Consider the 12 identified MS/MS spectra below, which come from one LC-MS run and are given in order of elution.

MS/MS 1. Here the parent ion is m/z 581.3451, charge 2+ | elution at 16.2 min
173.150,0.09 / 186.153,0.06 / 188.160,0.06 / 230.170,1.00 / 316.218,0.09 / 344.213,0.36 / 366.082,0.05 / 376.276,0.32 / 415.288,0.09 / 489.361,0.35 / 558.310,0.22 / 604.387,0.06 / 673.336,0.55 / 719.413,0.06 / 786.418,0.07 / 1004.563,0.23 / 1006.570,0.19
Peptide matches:
* (tmt)-GVGDDLK(tmt) | confident
Molecular formula: C45[13C]8H90N10[15N]2O16
Monoisotopic mass: 1160.6807 Da
Explained intensity: 71%
Matched peaks: intact tag 230.170, y1 376.276, a3 415.288, y2 489.361, b4 558.310, y3 604.387, b5 673.336, y4 719.413, b6 786.418

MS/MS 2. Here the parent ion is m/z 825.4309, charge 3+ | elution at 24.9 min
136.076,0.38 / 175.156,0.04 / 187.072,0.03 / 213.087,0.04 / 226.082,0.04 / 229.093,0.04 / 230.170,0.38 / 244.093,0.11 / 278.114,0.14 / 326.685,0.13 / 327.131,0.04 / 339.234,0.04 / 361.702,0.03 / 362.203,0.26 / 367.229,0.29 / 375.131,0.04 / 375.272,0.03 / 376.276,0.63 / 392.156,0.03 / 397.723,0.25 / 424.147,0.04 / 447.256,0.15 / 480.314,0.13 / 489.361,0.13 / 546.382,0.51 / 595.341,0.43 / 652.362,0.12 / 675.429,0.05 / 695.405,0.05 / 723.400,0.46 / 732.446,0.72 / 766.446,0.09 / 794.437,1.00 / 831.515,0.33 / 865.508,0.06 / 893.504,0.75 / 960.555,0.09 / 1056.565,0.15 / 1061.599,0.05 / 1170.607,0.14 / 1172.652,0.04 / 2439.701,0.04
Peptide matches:
* (tmt)-HIDGAAVYNNETEVGEGIK(tmt) | confident
Molecular formula: C102[13C]8H174N26[15N]2O36
Monoisotopic mass: 2473.2855 Da
Explained intensity: 96%
Matched peaks: immonium Y 136.076, GE internal 187.072, NE-H2O internal 226.082, NN internal 229.093, intact tag 230.170, NE internal 244.093, YN internal 278.114, b4^2 326.685, a1 339.234, b5^2 362.203, b1 367.229, y1 376.276, YNN internal 392.156, b6^2 397.723, b7^2 447.256, b2 480.314, y2 489.361, y3 546.382, b3 595.341, b4 652.362, y4 675.429, a5 695.405, b5 723.400, y5 732.446, a6 766.446, b6 794.437, y6 831.515, a7 865.508, b7 893.504, y7 960.555, b8 1056.565, y8 1061.599, b9 1170.607

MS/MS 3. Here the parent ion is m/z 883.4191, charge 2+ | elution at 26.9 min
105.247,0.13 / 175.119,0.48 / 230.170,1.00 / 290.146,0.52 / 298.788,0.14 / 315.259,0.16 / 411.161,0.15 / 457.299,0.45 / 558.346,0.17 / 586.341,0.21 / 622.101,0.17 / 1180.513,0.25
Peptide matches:
* (tmt)-LNEPFEETTADDR | fairly confident
Molecular formula: C72[13C]4H117N18[15N]O29
Monoisotopic mass: 1764.8369 Da
Explained intensity: 85%
Matched peaks: y1 175.119, intact tag 230.170, y2 290.146, a1 315.259, b2 457.299, a3 558.346, b3 586.341, y10 1180.513

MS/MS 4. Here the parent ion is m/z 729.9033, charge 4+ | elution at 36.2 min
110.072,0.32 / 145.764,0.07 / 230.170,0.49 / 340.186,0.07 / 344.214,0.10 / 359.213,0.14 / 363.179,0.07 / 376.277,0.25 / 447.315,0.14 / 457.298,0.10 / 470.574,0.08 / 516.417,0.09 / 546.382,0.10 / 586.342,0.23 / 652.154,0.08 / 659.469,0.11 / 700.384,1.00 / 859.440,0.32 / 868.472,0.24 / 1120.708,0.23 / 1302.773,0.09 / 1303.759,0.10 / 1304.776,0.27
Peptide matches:
* (tmt)-NIENPAIADVYTEHPHQVIVAK(tmt) | fairly confident
Molecular formula: C126[13C]8H212N32[15N]2O38
Monoisotopic mass: 2915.5911 Da
Explained intensity: 72%
Matched peaks: immonium H 110.072, intact tag 230.170, b1 344.214, PHQ internal 363.179, y1 376.277, y2 447.315, b2 457.298, y3 546.382, b3 586.342, y4 659.469, b4 700.384, b6 868.472, y8 1120.708

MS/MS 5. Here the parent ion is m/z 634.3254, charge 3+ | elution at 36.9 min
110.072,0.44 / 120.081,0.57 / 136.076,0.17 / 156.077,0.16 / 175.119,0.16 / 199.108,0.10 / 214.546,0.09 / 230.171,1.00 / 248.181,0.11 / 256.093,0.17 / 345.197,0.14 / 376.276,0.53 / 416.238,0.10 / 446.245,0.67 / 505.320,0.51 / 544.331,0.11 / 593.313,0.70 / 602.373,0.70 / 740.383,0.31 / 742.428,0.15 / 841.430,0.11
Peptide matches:
* (tmt)-TDFFTGGESGAPEK(tmt) | confident
Molecular formula: C79[13C]8H131N17[15N]2O28
Monoisotopic mass: 1899.9620 Da
Explained intensity: 73%
Matched peaks: immonium F 120.081, intact tag 230.171, y1 376.276, b2 446.245, y2 505.320, b3 593.313, y3 602.373, b4 740.383, b5 841.430

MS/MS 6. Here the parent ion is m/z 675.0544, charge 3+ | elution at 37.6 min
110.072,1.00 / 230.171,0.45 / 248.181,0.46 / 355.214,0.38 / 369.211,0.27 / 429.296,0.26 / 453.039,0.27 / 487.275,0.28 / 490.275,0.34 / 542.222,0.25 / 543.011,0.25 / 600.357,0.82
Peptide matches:
* (tmt)-EQIHIEVALEQQK(tmt) | fairly confident
Molecular formula: C84[13C]8H153N21[15N]2O27
Monoisotopic mass: 2022.1515 Da
Explained intensity: 63%
Matched peaks: immonium H 110.072, intact tag 230.171, b4^2 369.211, b2 487.275, b6^2 490.275, b3 600.357

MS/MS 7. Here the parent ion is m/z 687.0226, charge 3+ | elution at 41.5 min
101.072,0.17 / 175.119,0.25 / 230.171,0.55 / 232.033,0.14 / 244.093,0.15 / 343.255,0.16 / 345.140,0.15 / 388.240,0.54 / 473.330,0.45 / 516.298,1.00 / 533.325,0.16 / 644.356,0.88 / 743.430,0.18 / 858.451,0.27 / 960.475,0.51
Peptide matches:
* (tmt)-SAQQVDQLTNELQAER | fairly confident
Molecular formula: C82[13C]4H144N25[15N]O32
Monoisotopic mass: 2058.0545 Da
Explained intensity: 84%
Matched peaks: immonium Q 101.072, y1 175.119, intact tag 230.171, DQ internal 244.093, TNE internal 345.140, b2 388.240, b3 516.298, b4 644.356, b5 743.430, b6 858.451, y8 960.475

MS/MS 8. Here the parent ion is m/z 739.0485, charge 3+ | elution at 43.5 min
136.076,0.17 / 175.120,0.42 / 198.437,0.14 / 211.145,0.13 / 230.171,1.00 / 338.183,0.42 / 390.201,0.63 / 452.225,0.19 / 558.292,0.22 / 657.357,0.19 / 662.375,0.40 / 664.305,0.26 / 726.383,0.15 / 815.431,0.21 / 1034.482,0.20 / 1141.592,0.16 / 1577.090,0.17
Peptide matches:
* (tmt)-C(cam)PAVSAVGPIEQLPDYNR | fairly confident
Molecular formula: C94[13C]4H156N25[15N]O30S
Monoisotopic mass: 2214.1306 Da
Explained intensity: 74%
Matched peaks: immonium Y 136.076, y1 175.120, PI internal 211.145, intact tag 230.171, b1 390.201, y3 452.225, b3 558.292, b4 657.357, y5 664.305, b5-H2O 726.383, b6 815.431, y8 1034.482

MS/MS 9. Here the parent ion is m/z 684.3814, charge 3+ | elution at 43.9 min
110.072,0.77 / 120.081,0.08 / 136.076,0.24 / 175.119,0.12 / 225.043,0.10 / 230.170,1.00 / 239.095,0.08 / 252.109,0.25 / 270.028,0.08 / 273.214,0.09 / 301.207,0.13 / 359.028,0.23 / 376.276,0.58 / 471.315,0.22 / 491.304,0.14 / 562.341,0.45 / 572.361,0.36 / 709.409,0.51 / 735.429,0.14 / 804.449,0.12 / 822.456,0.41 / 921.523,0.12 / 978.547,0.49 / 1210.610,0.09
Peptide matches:
* (tmt)-AGLTYSVGINHFADK(tmt) | confident
Molecular formula: C88[13C]8H149N21[15N]2O26
Monoisotopic mass: 2050.1253 Da
Explained intensity: 90%
Matched peaks: immonium H 110.072, immonium F 120.081, immonium Y 136.076, intact tag 230.170, NH internal 252.109, a1 273.214, b1 301.207, y1 376.276, b3 471.315, y2 491.304, y3 562.341, b4 572.361, y4 709.409, b5 735.429, b6-H2O 804.449, b6 822.456, b7 921.523, b8 978.547

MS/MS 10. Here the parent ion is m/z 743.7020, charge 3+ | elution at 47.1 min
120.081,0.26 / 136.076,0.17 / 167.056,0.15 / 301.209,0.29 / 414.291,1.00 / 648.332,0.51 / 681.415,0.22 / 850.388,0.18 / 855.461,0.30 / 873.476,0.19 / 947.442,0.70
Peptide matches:
* (tmt)-AIPTC(cam)TVFYPSDGVSTER | fairly confident
Molecular formula: C95[13C]4H154N23[15N]O32S
Monoisotopic mass: 2228.0986 Da
Explained intensity: 91%
Matched peaks: immonium F 120.081, immonium Y 136.076, b1 301.209, b2 414.291, y6 648.332, y8 850.388, b6-H2O 855.461, b6 873.476, y9 947.442

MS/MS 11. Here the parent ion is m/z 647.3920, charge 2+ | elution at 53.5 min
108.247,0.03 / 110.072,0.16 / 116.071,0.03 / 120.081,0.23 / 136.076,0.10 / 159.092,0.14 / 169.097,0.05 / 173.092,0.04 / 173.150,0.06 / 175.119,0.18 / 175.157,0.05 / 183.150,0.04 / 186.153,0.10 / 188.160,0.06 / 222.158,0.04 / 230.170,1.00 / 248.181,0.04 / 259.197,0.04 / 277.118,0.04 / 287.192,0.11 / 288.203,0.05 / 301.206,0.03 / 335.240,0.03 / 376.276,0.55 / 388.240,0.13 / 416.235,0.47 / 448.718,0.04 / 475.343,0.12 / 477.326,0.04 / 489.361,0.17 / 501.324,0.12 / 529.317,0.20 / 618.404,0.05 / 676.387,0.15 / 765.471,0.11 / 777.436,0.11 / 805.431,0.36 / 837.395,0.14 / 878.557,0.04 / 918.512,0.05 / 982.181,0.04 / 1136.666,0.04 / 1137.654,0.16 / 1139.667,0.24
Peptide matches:
* (tmt)-GEIFELK(tmt) | confident
Molecular formula: C55[13C]8H102N10[15N]2O16
Monoisotopic mass: 1292.7746 Da
Explained intensity: 66%
Matched peaks: immonium F 120.081, intact tag 230.170, a1 259.197, FE internal 277.118, b1 287.192, y1 376.276, a2 388.240, b2 416.235, y2 489.361, a3 501.324, b3 529.317, y3 618.404, b4 676.387, y4 765.471, a5 777.436, b5 805.431, y5 878.557, b6 918.512

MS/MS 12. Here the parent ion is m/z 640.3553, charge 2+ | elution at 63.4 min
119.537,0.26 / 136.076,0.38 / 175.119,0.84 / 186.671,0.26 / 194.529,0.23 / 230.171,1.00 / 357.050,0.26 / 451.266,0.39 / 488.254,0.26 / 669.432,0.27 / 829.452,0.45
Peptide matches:
* (tmt)-EEILDYIR | fairly confident
Molecular formula: C55[13C]4H95N12[15N]O18
Monoisotopic mass: 1278.7023 Da
Explained intensity: 72%
Matched peaks: immonium Y 136.076, y1 175.119, intact tag 230.171, y3 451.266, b2 488.254, b5 829.452

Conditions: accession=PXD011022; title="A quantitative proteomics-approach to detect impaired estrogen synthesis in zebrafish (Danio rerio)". The sample was prepared from Danio rerio. Zebrafish were exposed for 21 days to the aromatase inhibitor fadrozole at 0, 0.1, 1 and 10 µg/L in a fish short-term reproduction assay to link aromatase inhibition with reproductive effects. Liver and gonad proteomes of each sex were quantified by TMT-6plex, with the dose groups and replicates pooled into one multiplexed run per tissue. Recorded for this sample: material: testis; time: 21 days exposure. The proteins had been digested by trypsin. Note that the instrument was Q Exactive.